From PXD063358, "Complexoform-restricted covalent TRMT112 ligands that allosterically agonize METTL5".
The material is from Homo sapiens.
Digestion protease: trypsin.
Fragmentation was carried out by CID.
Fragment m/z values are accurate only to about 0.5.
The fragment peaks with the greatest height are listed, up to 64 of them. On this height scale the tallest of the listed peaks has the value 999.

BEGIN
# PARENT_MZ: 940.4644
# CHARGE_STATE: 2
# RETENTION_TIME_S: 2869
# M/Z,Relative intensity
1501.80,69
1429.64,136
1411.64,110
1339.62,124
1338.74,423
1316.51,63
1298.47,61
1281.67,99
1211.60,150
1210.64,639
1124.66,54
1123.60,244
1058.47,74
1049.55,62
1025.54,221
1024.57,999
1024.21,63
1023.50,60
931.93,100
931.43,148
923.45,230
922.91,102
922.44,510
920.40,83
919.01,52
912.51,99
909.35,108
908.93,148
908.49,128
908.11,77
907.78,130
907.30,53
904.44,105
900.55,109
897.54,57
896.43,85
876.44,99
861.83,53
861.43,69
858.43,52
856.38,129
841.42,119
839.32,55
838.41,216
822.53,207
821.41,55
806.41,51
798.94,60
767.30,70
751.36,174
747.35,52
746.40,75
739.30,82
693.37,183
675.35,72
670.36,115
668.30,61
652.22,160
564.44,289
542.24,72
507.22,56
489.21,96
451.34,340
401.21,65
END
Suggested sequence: YSGAYGASVSDEELK(tmtpro) (0.99)
Mods: a TMTpro tag on K15 | Theoretical neutral mass: 1878.9172 Da | Mass error: -1.6 ppm | Matched intensity: 63% | Backbone bonds with an ion: 10 of 14 | From protein: MICOS complex subunit MIC19 (CHCHD3, Q9NX63) | Protein's organism: Homo sapiens | Order taken from the database: Y1-A4, S10-D11
Explained peaks: y1 = 451.34, y2 = 564.44, y3 = 693.37, y4 = 822.53, y6 = 1024.57, y7 = 1123.60, y8 = 1210.64, y9 = 1281.67, y10 = 1338.74, y11 = 1501.80, y11 2+ = 751.36, b5 = 542.24, b7 = 670.36, b9 = 856.38, b11 = 1058.47, b13 = 1316.51, b14 = 1429.64, y13-H2O 2+ = 806.41, b7-H2O = 652.22, b8-H2O = 739.30, b9-H2O = 838.41, b13-H2O = 1298.47, b14-H2O = 1411.64, prec-H2O 2+ = 931.43, b9-H2O iso1 = 839.32, y6 iso1 = 1025.54, y7 iso1 = 1124.66, y8 iso1 = 1211.60, y10 iso1 = 1339.62